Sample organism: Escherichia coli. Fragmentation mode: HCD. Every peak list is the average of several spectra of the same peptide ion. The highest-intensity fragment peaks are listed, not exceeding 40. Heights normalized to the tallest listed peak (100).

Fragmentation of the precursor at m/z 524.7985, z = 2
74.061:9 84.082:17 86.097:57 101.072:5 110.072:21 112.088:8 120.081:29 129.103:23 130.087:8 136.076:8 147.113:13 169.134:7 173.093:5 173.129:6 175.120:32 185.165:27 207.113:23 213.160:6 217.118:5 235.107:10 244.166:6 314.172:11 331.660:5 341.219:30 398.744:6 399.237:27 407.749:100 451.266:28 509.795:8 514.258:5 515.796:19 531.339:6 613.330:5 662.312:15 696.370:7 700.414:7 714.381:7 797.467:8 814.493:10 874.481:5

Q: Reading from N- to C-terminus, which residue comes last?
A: Arginine, symbol R.

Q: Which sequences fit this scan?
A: FSPSVSLRR (0.99)

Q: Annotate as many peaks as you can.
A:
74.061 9 unknown
84.082 17 unknown
86.097 57 Imm-L/I
101.072 5 unknown
110.072 21 unknown
112.088 8 Imm-R-17
120.081 29 Imm-F
129.103 23 unknown
130.087 8 unknown
136.076 8 unknown
147.113 13 unknown
169.134 7 unknown
173.093 5 unknown
173.129 6 unknown
175.120 32 y1
185.165 27 unknown
207.113 23 a2
213.160 6 unknown
217.118 5 unknown
235.107 10 b2
244.166 6 unknown
314.172 11 unknown
331.660 5 unknown
341.219 30 unknown
398.744 6 y7-18^2
399.237 27 y7-17^2
407.749 100 y7^2
451.266 28 y8^2
509.795 8 unknown
514.258 5 unknown
515.796 19 prec-18^2
531.339 6 y4
613.330 5 unknown
662.312 15 unknown
696.370 7 unknown
700.414 7 y6-17
714.381 7 unknown
797.467 8 y7-17
814.493 10 y7
874.481 5 b8

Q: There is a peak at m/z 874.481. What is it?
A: The peak at m/z 874.481 belongs to b8, i.e. the first 8 residues (FSPSVSLR), charge 1+.

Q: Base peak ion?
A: At m/z 407.749 the ion is y7^2, which denotes the last 7 residues (PSVSLRR), charge 2+.